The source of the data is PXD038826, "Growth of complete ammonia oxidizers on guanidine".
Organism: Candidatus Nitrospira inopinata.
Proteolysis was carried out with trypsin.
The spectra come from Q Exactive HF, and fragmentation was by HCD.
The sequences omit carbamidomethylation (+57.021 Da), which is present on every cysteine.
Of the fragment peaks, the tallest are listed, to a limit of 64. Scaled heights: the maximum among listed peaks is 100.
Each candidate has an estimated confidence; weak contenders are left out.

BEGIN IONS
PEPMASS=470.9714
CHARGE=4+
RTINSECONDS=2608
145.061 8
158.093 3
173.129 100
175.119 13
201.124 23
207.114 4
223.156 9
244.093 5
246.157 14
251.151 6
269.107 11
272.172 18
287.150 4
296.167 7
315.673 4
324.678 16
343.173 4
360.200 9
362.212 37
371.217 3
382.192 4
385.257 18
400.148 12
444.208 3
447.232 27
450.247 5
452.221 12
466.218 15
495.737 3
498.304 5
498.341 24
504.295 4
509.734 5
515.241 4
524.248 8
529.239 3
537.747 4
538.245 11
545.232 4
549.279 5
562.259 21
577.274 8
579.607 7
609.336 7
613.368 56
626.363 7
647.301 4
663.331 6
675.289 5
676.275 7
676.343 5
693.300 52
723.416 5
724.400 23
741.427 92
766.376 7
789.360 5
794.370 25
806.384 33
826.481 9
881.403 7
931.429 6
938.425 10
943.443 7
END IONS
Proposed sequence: GSFREVMMHIMDSNAR, 0.99
Modifications: none
Chemical formula: C77H125N25O24S3
Monoisotopic mass: 1879.8491 Da
Explained intensity: 31%
Bonds covered: 12 of 15
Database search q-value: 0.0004
Protein: Plastocyanin-like domain-containing protein (NITINOP_0723, A0A0S4KVS0)
Location: 968-983
Organism: Candidatus Nitrospira
Stretches of unproven order: G1-S2, F3-E5
Explained peaks:
- 145.061: b2
- 158.093: y1-NH3
- 175.119: y1
- 246.157: y2
- 343.173: y3-NH3
- 360.200: y3
- 382.192: int. MHI
- 400.148: int. MMH
- 447.232: y4
- 529.239: b9-H2O++
- 537.747: y9++
- 538.245: b9++
- 545.232: y5-NH3
- 549.279: a5
- 562.259: y5
- 577.274: b5
- 579.607: y14+++
- 675.289: y6-H2O
- 676.275: y6-NH3
- 676.343: b6
- 693.300: y6
- 806.384: y7
- 938.425: b8
- 943.443: y8